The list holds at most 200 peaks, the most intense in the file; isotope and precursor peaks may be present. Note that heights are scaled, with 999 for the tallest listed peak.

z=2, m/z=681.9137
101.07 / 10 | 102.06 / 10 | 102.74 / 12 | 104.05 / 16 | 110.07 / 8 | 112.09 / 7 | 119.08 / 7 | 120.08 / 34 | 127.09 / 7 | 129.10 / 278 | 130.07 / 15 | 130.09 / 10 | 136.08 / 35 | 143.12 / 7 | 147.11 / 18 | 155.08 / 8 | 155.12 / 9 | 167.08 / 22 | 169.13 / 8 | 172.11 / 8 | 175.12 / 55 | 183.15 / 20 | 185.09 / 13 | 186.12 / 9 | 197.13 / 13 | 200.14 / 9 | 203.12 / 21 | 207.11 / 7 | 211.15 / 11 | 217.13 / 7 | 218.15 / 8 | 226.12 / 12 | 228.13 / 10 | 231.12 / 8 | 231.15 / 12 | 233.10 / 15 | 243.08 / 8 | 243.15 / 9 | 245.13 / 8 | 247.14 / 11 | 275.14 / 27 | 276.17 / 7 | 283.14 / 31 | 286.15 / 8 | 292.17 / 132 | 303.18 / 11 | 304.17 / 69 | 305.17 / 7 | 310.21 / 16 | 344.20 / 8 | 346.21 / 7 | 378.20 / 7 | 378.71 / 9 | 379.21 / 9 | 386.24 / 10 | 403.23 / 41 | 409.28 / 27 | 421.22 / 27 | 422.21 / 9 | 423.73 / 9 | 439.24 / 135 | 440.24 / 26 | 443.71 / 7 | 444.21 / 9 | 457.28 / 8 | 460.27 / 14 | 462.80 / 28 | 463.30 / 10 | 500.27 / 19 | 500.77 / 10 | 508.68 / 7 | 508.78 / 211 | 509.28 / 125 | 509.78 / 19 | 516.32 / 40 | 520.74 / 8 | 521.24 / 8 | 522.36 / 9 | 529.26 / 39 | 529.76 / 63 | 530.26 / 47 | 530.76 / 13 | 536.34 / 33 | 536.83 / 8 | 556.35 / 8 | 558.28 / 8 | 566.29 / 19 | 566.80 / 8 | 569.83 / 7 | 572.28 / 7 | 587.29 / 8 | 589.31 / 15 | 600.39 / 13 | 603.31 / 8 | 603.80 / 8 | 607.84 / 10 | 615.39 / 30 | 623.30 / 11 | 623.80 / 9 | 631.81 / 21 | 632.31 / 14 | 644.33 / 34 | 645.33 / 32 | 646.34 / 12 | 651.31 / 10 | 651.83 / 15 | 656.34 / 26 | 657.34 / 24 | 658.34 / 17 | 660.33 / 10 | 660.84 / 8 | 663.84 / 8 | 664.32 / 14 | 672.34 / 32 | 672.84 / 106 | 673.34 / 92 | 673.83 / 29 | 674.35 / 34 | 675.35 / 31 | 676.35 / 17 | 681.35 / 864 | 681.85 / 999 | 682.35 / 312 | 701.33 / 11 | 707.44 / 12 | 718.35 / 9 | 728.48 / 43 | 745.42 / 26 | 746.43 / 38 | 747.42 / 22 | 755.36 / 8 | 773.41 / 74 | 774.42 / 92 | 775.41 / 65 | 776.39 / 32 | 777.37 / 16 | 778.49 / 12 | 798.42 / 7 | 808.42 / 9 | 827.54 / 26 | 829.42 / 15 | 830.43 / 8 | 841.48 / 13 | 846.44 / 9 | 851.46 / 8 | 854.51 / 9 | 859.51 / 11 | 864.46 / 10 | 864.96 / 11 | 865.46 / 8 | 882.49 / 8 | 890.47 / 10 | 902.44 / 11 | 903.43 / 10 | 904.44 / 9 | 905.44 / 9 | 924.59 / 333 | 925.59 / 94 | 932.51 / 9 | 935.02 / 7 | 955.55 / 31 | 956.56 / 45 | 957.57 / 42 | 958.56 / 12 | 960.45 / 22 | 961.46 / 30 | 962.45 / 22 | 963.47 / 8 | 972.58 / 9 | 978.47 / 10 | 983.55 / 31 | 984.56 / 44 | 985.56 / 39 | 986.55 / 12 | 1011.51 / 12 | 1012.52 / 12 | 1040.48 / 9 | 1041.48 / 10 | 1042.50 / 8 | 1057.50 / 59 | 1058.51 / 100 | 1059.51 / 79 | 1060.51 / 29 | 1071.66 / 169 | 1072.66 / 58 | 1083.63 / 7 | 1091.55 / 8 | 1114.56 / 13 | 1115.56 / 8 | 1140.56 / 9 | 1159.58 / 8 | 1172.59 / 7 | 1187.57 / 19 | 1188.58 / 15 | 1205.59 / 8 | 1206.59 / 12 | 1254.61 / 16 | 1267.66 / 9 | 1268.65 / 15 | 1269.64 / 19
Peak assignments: 147.11 y1 +K | 218.15 y2 +A | 346.21 y4 +GA | 403.23 y5 +G | 516.32 y6 +I | 615.39 y7 +V | 728.48 y8 +L | 827.54 y9 +V | 924.59 y10 +P | 462.80 y10++ | 1071.66 y11 +F | 536.34 y11++ | 600.39 y12++ +K | 292.17 b2 +YK | 439.24 b3 +F | 129.10 y1-H2O | 130.09 y1-NH3 | 200.14 y2-H2O | 275.14 b2-NH3 | 421.22 b3-H2O | 422.21 b3-NH3 | 228.13 int(IGG) | 310.21 int(PVL) | 344.20 int(FPV) | 409.28 int(PVLV) | 457.28 int(FPVL) | 522.36 int(PVLVI) | 120.08 immonium F | 136.08 immonium Y | 463.30 y10++ isotope | 536.83 y11++ isotope | 925.59 y10 isotope | 1072.66 y11 isotope
Candidates:
  YKFPVLVIGGAAK: 99%
Modified residues: none; Elemental formula: C67H107N15O15; Calculated mass: 1361.8071 Da; Bonds covered: 11 of 12; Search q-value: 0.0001; Taxon: Methanococcus maripaludis; Precursor neutral mass: 1361.813 Da; Order taken from the database: G10-A11
Probable second peptide in the scan: RVMWTVPLPGQMGFHQR, 3+, precursor 680.69. Ions: 175.12 y1 | 303.18 y2 | 440.24 y3 | 644.33 y5 | 674.35 b5 | 773.41 b6 | 903.43 y7 | 960.45 y8 | 983.55 b8 | 1057.50 y9

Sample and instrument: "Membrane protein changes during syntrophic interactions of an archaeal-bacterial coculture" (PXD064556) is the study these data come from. Species in the dataset: Nitratidesulfovibrio vulgaris str. Hildenborough and Methanococcus maripaludis S2. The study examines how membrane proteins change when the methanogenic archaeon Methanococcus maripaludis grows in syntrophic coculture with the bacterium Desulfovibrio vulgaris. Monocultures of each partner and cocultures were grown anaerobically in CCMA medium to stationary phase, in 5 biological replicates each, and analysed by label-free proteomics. Recorded for this sample: treatment: monoculture; material: whole cells; medium: CCMA medium, anaerobic, 37 °C; time: stationary phase. The enzyme used for digestion was trypsin. Spectra were recorded on Orbitrap Exploris 480 using HCD fragmentation.